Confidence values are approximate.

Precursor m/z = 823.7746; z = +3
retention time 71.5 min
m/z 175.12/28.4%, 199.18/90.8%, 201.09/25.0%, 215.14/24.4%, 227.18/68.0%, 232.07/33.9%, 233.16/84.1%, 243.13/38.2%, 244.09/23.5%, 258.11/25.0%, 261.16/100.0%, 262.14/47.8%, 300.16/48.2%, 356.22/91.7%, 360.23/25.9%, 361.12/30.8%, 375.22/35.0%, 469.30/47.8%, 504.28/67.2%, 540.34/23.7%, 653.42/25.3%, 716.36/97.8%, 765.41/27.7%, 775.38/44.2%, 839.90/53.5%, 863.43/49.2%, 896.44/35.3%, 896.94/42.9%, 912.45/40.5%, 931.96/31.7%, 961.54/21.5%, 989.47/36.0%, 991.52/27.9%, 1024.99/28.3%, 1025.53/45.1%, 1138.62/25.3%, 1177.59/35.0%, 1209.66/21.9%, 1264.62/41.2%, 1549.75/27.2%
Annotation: 261.16 b2; 233.16 a2; 300.16 internal VAE; 262.14 y2; 1025.53 y8; 912.45 y7; 375.22 y3; 765.41 y6; 360.23 b3; 1138.62 y9; 1209.66 y10; 961.54 y8-CH4SO
Best hit: IFVAEVASTVNEALLM[+15.9949]NYLLDK - 90%
Calculated monoisotopic mass: 2468.2873 Da; Error: +6.0 ppm; Share of listed intensity explained: 30%; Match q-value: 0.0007; Source protein: Oligopeptidase F (Cthe_2452, A3DI75); Location: 418-439; Protein's organism: Acetivibrio thermocellus; Neutral mass: 2468.302 Da; Order not shown by the fragments: I1-F2, A4-E12, N17-L19, D21-K22
Looks chimeric with: LIELLAC[+57.0215]AEC[+57.0215]AADALEGDLSGEKFPDSLER [z=4] - 175.12 y1; 227.18 b2; 356.22 b3; 469.30 b4; 504.28 y4; 653.42 b6; 716.36 y6; 863.43 y7; 991.52 y8; 1177.59 y10; 1264.62 y11; 1549.75 y14

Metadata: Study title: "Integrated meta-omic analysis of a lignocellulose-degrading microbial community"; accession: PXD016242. Experimental condition: organism: SEM1b microbial consortium (Ruminiclostridium thermocellum, Coprothermobacter proteolyticus, Methanothermobacter thermautotrophicus and others); material: cells from culture; medium: spruce cellulose medium; time: 23 h. Enzyme used for proteolysis: trypsin. The instrument in this experiment was Q Exactive; ions were fragmented by HCD.